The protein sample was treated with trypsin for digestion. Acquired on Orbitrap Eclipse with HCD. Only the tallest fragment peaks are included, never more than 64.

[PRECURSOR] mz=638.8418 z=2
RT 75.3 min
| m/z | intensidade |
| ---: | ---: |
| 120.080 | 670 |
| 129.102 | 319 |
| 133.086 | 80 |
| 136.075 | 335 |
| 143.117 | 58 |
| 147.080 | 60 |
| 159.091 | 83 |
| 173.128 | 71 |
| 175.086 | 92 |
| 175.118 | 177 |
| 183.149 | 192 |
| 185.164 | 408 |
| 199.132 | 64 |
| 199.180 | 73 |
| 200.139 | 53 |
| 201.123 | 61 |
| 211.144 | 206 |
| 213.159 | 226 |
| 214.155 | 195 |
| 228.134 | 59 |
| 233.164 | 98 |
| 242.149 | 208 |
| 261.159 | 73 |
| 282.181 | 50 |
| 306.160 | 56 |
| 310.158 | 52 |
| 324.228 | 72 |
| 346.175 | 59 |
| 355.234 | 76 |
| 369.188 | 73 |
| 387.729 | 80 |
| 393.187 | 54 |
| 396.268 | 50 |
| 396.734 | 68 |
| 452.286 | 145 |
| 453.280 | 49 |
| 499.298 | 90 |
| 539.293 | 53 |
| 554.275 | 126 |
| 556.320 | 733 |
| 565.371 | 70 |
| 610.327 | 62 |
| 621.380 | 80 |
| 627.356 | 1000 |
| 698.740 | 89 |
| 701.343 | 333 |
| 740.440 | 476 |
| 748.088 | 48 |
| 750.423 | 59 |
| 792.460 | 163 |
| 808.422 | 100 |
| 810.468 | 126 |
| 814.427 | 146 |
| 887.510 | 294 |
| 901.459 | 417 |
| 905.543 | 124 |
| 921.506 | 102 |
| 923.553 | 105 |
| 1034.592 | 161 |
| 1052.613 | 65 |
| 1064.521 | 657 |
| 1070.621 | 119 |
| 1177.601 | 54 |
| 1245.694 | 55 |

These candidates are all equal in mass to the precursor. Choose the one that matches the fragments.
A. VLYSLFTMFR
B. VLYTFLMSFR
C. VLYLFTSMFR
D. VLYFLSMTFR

The answer is VLYSLFTMFR, option A.

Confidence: near certain, 99%
Ions assigned:
120.080 imm F
136.075 imm Y
175.118 y1
185.164 a2
213.159 b2
554.275 y4
701.343 y5
814.427 y6
901.459 y7
1064.521 y8
1177.601 y9